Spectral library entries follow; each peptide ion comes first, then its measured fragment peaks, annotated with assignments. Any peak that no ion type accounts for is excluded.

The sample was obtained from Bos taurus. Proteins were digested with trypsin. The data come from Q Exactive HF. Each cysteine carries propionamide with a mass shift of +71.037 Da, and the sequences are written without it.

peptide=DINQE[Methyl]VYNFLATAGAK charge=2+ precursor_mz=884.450
<peaks>
(136.075,17%) [Y immonium]
(147.113,16%) [y1]
(201.123,66%) [a2]
(215.138,14%) [internal E[Methyl]V-CO]
(229.117,30%) [b2]
(243.109,61%) [internal NQ]
(243.134,14%) [internal E[Methyl]V]
(275.171,23%) [y3]
(343.161,24%) [b3]
(346.208,18%) [y4]
(386.167,25%) [internal NQE[Methyl]]
(447.256,38%) [y5]
(471.218,25%) [b4]
(518.292,39%) [y6]
(614.274,30%) [b5]
(631.377,16%) [y7]
(778.437,14%) [y8]
(892.492,39%) [y9]
(1055.548,100%) [y10]
(1154.620,56%) [y11]
(1297.665,29%) [y12]
(1298.669,33%) [y12 iso1]
</peaks>
Posterior probability: 0.90